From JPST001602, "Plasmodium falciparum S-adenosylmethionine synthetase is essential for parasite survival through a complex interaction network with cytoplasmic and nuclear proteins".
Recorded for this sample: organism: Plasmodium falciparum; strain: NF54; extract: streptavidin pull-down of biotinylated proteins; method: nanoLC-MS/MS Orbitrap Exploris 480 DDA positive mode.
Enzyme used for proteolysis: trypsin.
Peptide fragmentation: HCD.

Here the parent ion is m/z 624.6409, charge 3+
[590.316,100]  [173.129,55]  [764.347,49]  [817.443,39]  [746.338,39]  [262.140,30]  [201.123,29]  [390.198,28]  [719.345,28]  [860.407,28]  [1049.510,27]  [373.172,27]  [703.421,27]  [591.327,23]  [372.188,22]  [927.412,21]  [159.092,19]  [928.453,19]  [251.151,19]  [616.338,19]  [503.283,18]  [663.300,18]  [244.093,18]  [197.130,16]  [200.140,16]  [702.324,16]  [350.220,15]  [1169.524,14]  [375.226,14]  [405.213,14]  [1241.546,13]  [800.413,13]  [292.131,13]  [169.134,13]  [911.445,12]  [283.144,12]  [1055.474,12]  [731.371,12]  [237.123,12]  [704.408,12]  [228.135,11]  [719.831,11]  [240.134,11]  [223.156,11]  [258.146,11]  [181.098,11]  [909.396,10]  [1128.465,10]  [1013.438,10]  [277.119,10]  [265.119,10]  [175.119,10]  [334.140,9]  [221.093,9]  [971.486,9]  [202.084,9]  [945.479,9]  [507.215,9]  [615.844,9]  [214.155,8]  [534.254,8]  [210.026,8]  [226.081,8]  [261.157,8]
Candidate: KEFEETYQNISIQDK 99%
Chemical formula: C82H126N20O30
Intensity explained: 55%
Cleavages seen: 11 of 14
Precursor neutral mass: 1870.901 Da
Order taken from the database: K1-E2, N9-I10, D14-K15
Annotation: 173.13 is internal-IS-CO, 200.14 is internal-NI-CO, 201.12 is internal-IS, 228.14 is internal-NI, 237.12 is internal-TY-CO, 240.13 is b2-H2O, 244.09 is internal-QD, 258.15 is b2, 262.14 is y2, 265.12 is internal-TY, 277.12 is internal-EF, 292.13 is internal-YQ, 372.19 is y3-H2O, 373.17 is y3-NH3, 390.20 is y3, 405.21 is b3, 503.28 is y4, 534.25 is b4, 590.32 is y5, 663.30 is b5, 746.34 is b6-H2O, 764.35 is b6, 800.41 is y7-NH3, 817.44 is y7, 909.40 is b7-H2O, 927.41 is b7, 1055.47 is b8